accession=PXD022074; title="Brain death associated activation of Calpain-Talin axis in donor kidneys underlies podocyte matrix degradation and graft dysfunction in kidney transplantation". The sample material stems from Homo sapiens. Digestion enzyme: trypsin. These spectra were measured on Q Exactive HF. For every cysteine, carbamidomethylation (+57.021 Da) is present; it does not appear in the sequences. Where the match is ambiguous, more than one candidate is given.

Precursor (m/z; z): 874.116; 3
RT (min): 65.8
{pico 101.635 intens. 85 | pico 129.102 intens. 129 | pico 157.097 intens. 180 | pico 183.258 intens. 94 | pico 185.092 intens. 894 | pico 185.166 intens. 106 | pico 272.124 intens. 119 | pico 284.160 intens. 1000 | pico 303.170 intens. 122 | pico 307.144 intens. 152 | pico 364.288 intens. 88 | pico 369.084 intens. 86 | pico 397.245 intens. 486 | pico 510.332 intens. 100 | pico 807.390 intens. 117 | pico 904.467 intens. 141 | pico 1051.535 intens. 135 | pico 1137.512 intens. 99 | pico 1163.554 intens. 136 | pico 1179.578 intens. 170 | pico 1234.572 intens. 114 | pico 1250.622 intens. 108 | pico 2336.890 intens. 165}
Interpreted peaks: 129.102 is y1-H2O; 157.097 is a2; 185.092 is b2; 284.160 is b3; 307.144 is y2; 397.245 is b4; 510.332 is b5; 807.390 is y7; 1163.554 is y11
Matches:
- [Delta:H(2)C(2)]-SAVLISSKPGCFIAGADINMLAACK, 40%
- other, 60%
Measured neutral mass: 2619.326 Da